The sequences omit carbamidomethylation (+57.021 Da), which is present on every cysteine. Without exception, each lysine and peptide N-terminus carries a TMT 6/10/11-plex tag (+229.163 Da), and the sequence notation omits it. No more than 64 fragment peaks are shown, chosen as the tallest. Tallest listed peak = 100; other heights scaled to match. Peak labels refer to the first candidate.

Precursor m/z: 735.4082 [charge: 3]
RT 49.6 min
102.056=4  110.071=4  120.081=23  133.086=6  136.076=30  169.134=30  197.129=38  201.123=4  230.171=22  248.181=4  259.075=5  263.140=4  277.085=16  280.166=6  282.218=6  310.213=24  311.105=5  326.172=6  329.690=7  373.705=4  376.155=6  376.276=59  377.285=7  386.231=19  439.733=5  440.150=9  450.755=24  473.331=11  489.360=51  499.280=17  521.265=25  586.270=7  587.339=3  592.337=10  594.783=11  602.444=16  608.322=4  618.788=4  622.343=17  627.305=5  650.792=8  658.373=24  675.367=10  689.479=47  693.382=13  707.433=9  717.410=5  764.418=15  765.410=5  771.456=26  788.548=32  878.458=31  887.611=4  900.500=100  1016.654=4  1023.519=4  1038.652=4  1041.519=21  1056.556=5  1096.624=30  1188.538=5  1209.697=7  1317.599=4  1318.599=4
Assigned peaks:
m/z 102.056: immonium E
m/z 136.076: immonium Y
m/z 230.171: cleaved tag
m/z 376.155: int(M(ox)EV)
m/z 376.276: y1
m/z 440.150: int(YM(ox)E)
m/z 489.360: y2
m/z 592.337: b4
m/z 602.444: y3
m/z 675.367: b5-H2O
m/z 689.479: y4
m/z 693.382: b5
m/z 764.418: b6
m/z 788.548: y5
m/z 878.458: b7
m/z 887.611: y6
m/z 1016.654: y7
m/z 1023.519: b8-H2O
m/z 1041.519: b8
m/z 1188.538: b9
m/z 1317.599: b10
m/z 1318.599: b10 13C
Best hit: YGAATANYM(ox)EVVSLLK
Certainty: 0.99
PTMs: oxidation on M9 | Chemical formula: C94[13C]8H164N20[15N]2O29S | Calculated monoisotopic mass: 2203.1964 Da | Precursor mass error: +2.9 ppm | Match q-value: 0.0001 | From protein: Glycerol-3-phosphate dehydrogenase, mitochondrial (Gpd2, P35571) | Organism: Rattus norvegicus | Residues the ladder does not order: Y1-A4

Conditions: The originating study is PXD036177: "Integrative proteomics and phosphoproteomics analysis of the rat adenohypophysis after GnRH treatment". Species of origin: Rattus norvegicus. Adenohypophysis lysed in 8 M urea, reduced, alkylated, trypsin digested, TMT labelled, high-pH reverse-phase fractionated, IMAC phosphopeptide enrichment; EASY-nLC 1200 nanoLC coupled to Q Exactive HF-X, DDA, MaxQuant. Conditions of this sample: material: adenohypophysis; multiplexed conditions: negative control and GnRH (gonadorelin) treated. Enzyme: trypsin. Spectra were acquired by HCD fragmentation.